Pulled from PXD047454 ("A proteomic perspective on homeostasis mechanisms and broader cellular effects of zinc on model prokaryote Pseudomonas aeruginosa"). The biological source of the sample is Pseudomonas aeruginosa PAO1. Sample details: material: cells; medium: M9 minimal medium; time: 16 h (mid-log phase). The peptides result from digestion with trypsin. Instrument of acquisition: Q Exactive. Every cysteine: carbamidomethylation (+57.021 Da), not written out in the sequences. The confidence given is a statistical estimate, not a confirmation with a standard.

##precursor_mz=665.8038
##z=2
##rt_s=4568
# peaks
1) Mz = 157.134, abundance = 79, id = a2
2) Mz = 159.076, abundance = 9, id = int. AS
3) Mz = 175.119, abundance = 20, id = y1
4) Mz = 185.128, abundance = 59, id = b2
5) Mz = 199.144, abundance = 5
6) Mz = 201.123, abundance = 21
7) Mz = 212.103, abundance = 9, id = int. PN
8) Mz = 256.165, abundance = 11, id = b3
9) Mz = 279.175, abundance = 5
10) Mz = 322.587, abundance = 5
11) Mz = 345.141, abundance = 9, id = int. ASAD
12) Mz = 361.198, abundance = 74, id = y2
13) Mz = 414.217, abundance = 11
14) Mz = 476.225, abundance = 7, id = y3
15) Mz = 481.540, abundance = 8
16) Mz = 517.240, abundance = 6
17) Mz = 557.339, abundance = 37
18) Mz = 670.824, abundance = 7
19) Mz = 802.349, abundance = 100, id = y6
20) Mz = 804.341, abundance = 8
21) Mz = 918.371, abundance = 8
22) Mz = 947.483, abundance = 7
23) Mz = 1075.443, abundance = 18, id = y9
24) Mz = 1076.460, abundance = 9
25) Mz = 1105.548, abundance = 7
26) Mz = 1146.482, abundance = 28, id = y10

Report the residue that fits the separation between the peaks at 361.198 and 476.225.
The step is 115.027; aspartate (D) has residue mass 115.027 and matches it.

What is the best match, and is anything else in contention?
* AIASADPNDDWR, 99%

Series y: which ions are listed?
y1, y2, y3, y6, y9 and y10.

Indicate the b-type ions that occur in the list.
b2 and b3.

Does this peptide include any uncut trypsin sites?
No site was missed.